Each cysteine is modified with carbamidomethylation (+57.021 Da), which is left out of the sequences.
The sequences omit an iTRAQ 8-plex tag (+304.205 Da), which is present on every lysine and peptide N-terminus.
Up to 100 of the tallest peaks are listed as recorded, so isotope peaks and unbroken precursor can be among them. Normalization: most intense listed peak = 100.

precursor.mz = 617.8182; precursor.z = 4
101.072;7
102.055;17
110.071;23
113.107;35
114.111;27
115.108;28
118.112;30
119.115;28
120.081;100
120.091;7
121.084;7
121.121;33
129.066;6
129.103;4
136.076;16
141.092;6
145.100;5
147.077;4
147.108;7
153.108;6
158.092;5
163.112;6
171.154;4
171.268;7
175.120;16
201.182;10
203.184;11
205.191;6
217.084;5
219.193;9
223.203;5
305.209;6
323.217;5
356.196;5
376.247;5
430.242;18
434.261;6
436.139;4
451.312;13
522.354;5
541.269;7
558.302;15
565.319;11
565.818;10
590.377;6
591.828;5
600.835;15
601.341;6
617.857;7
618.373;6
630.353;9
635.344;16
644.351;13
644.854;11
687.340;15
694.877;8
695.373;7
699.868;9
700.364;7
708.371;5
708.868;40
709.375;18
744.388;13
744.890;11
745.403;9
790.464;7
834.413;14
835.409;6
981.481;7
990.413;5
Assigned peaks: 175.120 [y1 +R], 430.242 [y4 +GPT], 558.302 [y5 +Q], 687.340 [y6 +E], 834.413 [y7 +F], 981.481 [y8 +F], 434.261 [b1 +E], 565.319 [b8^2], 600.835 [b9^2 +A], 644.351 [b10^2 +S], 708.868 [b11^2 +E], 744.388 [b12^2 +A], 158.092 [y1-17], 356.196 [y3-17], 541.269 [y5-17], 591.828 [b9-18^2], 635.344 [b10-18^2], 699.868 [b11-18^2], 217.084 [SE internal], 101.072 [imm. Q], 102.055 [imm. E], 113.107 [reporter], 114.111 [reporter], 115.108 [reporter], 118.112 [reporter], 119.115 [reporter], 121.121 [reporter], 565.818 [b8^2 isotope], 601.341 [b9^2 isotope], 644.854 [b10^2 isotope], 700.364 [b11-18^2 isotope], 709.375 [b11^2 isotope], 744.890 [b12^2 isotope], 835.409 [y7 isotope]
Suggested sequence: ENLRAPGSASEAFFEQGPTR - 99%
Modified residues: only the fixed ones
Chemical formula: C100[13C]7H166N31[15N]O35
Calculated mass: 2467.2399 Da
Mass error: +1.6 ppm
Bonds covered: 11 of 19
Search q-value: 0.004
Order not fixed by the main ion series: N2-S8, G17-T19

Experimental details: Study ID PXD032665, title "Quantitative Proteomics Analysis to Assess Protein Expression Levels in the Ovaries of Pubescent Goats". The specimen is from Capra hircus. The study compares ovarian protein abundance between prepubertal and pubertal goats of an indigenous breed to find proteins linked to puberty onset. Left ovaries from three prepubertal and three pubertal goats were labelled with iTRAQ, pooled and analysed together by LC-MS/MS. The sample: strain: Anhui white goat; material: ovary; itraq mix: prepubertal and pubertal ovaries. Peptides were generated by digestion with trypsin. Spectrometer: Q Exactive HF.